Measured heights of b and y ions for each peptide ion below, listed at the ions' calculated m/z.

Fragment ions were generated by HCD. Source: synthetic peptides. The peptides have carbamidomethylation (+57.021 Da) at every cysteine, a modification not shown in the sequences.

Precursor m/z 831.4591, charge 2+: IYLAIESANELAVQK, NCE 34
147.113;29 = y1
275.171;15 = y2
277.155;100 = b2
374.240;15 = y3
390.239;33 = b3
445.277;23 = y4
461.276;16 = b4
558.361;9 = y5
687.404;5 = y6
801.446;10 = y7
872.484;13 = y8
959.516;23 = y9
975.515;5 = b9
1088.558;33 = y10
1201.642;20 = y11
1272.679;19 = y12

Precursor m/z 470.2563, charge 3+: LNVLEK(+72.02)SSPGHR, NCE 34
175.119;32 = y1
228.134;66 = b2
233.630;16 = y4(2+)
277.146;4 = y5(2+)
312.178;7 = y2
327.203;19 = b3
369.199;17 = y3
420.720;15 = y7(2+)
440.287;2 = b4
466.252;100 = y4
485.241;5 = y8(2+)
541.783;9 = y9(2+)
553.284;42 = y5
569.329;3 = b5
591.317;3 = y10(2+)
640.316;90 = y6
840.432;42 = y7
969.475;49 = y8
1082.559;22 = y9

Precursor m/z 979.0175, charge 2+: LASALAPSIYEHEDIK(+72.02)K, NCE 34
147.113;4 = y1
185.128;22 = b2
272.160;37 = b3
343.198;47 = b4
347.229;14 = y2
456.282;15 = b5
460.313;5 = y3
527.319;6 = b6
575.340;7 = y4
667.335;4 = y10(2+)
704.383;7 = y5
715.862;17 = y11(2+)
751.380;6 = y12(2+)
841.441;24 = y6
843.441;2 = y14(2+)
970.484;9 = y7
1133.547;21 = y8
1246.631;8 = y9
1333.663;12 = y10
1430.716;100 = y11
1497.722;4 = b14
1501.753;26 = y12
1614.837;6 = y13

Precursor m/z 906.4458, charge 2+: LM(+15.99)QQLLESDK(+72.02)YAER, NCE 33
175.119;25 = y1
261.127;34 = b2
304.162;5 = y2
375.199;17 = y3
389.185;20 = b3
517.244;20 = b4
538.262;14 = y4
630.328;14 = b5
738.378;41 = y5
743.412;2 = b6
853.405;15 = y6
940.437;54 = y7
1069.480;87 = y8
1074.514;2 = b9
1182.564;100 = y9
1295.648;67 = y10
1423.706;27 = y11
1551.765;27 = y12

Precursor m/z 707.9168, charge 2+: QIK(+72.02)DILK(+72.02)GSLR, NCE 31
175.119;100 = y1
242.150;38 = b2
288.203;15 = y2
316.690;4 = y5(2+)
432.257;41 = y4
557.293;9 = b4
632.373;49 = y5
745.457;93 = y6
783.461;2 = b6
858.541;48 = y7
973.568;91 = y8
983.577;4 = b7
1173.684;98 = y9

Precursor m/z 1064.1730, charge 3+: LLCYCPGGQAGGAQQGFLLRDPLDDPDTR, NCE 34
175.119;35 = y1
227.175;13 = b2
276.167;100 = y2
387.206;26 = b3
488.246;76 = y4
603.273;27 = y5
928.437;34 = y8
1007.503;11 = y18(2+)
1164.072;18 = y22(2+)
1241.109;26 = y24(2+)

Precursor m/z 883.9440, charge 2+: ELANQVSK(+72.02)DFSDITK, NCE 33
147.113;24 = y1
243.134;41 = b2
248.160;24 = y2
314.171;13 = b3
361.245;13 = y3
428.214;14 = b4
476.271;17 = y4
563.304;22 = y5
710.372;25 = y6
825.399;26 = y7
1025.515;20 = y8
1112.547;100 = y9
1211.615;34 = y10

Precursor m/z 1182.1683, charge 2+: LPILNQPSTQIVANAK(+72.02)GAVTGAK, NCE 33
147.113;18 = y1
211.144;100 = b2
324.228;56 = b3
376.219;44 = y4
603.346;25 = y7
679.414;21 = b6
988.542;27 = y10
1059.579;35 = y11
1158.648;25 = y12
1684.923;22 = y17

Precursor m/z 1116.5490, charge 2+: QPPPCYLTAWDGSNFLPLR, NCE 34
175.119;100 = y1
226.119;19 = b2
288.203;25 = y2
385.256;36 = y3
903.505;53 = y8
1003.993;80 = y17(2+)
1018.532;28 = y9
1204.611;55 = y10
1275.648;32 = y11
1376.696;68 = y12
1489.780;25 = y13
1652.843;23 = y14

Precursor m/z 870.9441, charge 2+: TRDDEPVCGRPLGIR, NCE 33
175.119;24 = y1
373.183;58 = b3
488.210;100 = b4
555.361;15 = y5
562.821;20 = y10(2+)
617.253;39 = b5
627.343;22 = y11(2+)
684.856;14 = y12(2+)
714.305;9 = b6
742.370;9 = y13(2+)
783.888;14 = b14(2+)
813.374;6 = b7
1124.636;25 = y10
1253.678;43 = y11
1368.705;39 = y12

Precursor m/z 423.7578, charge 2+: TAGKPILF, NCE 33
166.086;100 = y1
173.092;75 = b2
279.170;35 = y2
358.208;14 = b4
455.261;9 = b5
489.307;54 = y4
568.345;49 = b6
674.424;26 = y6
681.429;9 = b7
745.461;12 = y7

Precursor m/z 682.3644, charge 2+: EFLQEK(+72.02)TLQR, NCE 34
175.119;36 = y1
277.118;43 = b2
303.178;20 = y2
359.216;2 = y5(2+)
390.202;5 = b3
416.262;19 = y3
487.767;2 = y7(2+)
517.309;49 = y4
518.261;2 = b4
544.309;2 = y8(2+)
647.304;2 = b5
717.425;54 = y5
846.468;100 = y6
974.527;92 = y7
1087.611;42 = y8
1234.679;1 = y9